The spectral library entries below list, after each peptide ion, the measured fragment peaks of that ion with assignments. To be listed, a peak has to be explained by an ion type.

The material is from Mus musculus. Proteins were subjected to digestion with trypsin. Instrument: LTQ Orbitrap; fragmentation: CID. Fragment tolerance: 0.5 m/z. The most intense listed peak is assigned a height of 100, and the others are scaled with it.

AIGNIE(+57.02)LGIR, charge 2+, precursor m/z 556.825
288.35,"14" <y2>
345.41,"52" <y3>
452.30,"23" <b5-NH3>
458.42,"48" <y4>
459.47,"14" <y4 M+1>
465.00,"40" <y8++>
469.35,"29" <b5>
521.40,"40" <y9++>
548.00,"65" <parent-H2O++>
638.45,"20" <b6-NH3>
644.46,"90" <y5>
645.48,"28" <y5 M+1>
655.49,"18" <b6>
757.60,"26" <y6>
768.59,"15" <b7>
808.53,"13" <b8-NH3>
871.64,"16" <y7>
928.61,"100" <y8>
929.67,"46" <y8 M+1>
938.67,"13" <b9>
Estimated probability: 90%